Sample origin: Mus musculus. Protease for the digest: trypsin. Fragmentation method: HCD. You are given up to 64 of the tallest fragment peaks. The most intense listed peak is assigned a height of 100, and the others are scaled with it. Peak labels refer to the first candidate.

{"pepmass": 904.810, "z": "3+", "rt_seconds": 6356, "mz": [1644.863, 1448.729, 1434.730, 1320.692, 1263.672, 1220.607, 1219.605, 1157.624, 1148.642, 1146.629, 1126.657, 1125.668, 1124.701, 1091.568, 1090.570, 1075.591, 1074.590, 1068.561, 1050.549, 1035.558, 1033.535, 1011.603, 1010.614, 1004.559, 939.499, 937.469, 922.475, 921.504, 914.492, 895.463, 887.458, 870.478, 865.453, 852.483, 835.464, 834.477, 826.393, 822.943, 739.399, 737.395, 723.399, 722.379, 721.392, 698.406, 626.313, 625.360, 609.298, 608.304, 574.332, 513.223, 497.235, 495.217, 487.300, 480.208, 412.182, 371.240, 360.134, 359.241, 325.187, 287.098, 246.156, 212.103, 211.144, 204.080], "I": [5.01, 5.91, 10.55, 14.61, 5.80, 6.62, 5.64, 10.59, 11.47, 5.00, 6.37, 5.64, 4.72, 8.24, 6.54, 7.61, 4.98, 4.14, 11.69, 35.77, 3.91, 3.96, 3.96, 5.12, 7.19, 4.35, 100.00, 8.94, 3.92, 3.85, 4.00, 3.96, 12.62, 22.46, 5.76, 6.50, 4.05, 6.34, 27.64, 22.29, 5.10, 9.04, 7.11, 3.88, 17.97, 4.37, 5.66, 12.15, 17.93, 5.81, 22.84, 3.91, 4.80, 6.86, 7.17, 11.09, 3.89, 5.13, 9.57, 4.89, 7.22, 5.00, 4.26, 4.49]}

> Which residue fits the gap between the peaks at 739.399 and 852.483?
That is a gap of 113.084, so it matches leucine or isoleucine (L/I) (residue mass 113.084).

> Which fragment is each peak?
y2 246.156
y3 359.241
y4 487.300
y5 574.332
y6 737.395
y7 865.453
y8 922.475
y9 1035.558
y10 1148.642
y11 1263.672
y12 1320.692
y13 1434.730
y15 1644.863
y15^2+ 822.943
y16^2+ 887.458
b2 212.103
b4 412.182
b6 626.313
b7 739.399
b8 852.483
b10 1068.561
b5-18 495.217
b6-18 608.304
b7-18 721.392
b7-17 722.379
b8-18 834.477
b8-17 835.464
b9-18 921.504
b10-18 1050.549
internal-PL 211.144
internal-NGD 287.098
internal-PLN 325.187
internal-PLNGD 497.235
internal-PAETLL 625.360

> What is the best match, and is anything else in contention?
1) NPAETLLLSEPLNGDLLGQYSQLAR [0.99]

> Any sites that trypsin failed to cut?
The peptide contains none.

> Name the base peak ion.
The peak at m/z 922.475 belongs to y8, i.e. the last 8 residues (GQYSQLAR), charge 1+.

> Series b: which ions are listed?
b2, b4, b6, b7, b8 and b10.